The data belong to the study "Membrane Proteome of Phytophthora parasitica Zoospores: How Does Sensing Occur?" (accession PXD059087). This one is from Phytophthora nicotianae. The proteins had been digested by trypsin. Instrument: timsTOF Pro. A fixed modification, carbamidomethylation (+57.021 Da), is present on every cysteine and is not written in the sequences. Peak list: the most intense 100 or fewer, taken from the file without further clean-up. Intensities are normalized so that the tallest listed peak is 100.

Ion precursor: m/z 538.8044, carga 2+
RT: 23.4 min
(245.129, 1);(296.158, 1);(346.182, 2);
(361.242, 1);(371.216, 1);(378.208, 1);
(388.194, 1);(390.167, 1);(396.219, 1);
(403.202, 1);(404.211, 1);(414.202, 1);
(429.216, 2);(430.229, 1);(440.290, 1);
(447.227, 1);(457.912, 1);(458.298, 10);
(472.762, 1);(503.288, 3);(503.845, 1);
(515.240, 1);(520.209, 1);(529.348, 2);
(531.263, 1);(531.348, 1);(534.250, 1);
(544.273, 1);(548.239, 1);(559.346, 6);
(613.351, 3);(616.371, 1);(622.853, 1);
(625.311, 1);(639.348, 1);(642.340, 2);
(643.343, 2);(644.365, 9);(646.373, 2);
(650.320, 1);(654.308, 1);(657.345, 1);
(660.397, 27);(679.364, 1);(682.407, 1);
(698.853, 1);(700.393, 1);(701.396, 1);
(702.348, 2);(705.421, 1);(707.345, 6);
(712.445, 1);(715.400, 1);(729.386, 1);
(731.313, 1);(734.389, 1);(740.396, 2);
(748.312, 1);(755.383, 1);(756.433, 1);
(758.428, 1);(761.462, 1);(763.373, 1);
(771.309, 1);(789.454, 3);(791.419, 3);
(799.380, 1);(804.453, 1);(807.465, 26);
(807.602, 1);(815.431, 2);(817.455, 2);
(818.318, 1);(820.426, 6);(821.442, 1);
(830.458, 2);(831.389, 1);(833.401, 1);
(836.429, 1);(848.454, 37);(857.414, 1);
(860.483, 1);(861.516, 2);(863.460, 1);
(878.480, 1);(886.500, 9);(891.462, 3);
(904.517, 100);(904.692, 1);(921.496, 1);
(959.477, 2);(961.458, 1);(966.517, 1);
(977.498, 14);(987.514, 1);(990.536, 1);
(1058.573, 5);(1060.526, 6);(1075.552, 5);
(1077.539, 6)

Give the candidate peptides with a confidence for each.
* ATPFTTPLTK (prob. 0.99)

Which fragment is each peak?
245.129: internal PF | 361.242: y(3) | 440.290: y(4)-H2O | 447.227: internal TPFT | 458.298: y(4) | 503.288: y(9)++ | 559.346: y(5) | 660.397: y(6) | 789.454: y(7)-H2O | 807.465: y(7) | 886.500: y(8)-H2O | 904.517: y(8)